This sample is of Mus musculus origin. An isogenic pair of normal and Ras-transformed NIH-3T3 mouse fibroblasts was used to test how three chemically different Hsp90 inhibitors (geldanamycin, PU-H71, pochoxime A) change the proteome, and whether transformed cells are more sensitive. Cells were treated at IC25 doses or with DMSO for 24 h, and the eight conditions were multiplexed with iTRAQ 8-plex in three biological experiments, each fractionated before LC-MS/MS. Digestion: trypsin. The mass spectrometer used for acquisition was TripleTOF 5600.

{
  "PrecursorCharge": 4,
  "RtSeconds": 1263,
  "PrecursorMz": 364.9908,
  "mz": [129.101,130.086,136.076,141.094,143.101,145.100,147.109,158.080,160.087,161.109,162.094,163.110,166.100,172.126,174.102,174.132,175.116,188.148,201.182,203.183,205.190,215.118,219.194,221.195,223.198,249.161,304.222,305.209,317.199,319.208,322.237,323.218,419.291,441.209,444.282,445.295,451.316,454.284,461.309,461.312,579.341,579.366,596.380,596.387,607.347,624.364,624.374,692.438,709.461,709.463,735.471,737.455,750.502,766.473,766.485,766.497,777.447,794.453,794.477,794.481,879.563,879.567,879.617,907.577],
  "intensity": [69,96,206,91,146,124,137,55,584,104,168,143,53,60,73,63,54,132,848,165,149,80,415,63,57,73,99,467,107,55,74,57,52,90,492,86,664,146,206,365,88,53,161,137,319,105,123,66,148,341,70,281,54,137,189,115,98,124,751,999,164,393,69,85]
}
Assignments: 794.481 b4, 451.316 y1, 305.209 tag ion, 461.312 b1, 709.463 a3, 607.347 b2-NH3, 737.455 b3, 136.076 imm. Y, 766.485 a4, 596.380 a2, 454.284 b5 2+, 624.374 b2, 777.447 b4-NH3
Candidate: [iTRAQ8plex]-RYIGIVK[iTRAQ8plex], 99%
Mods: an iTRAQ 8-plex tag on the N-terminus and an iTRAQ 8-plex tag on K7
Chemical formula: C54[13C]14H117N17[15N]2O15
Theoretical neutral mass: 1455.9387 Da
Precursor error: -3.1 ppm
Cleavages seen: 6 of 6
Protein: Heterogeneous nuclear ribonucleoprotein F (Hnrnpf, Q9Z2X1)
Position in protein: 218-224
Stretches of unproven order: none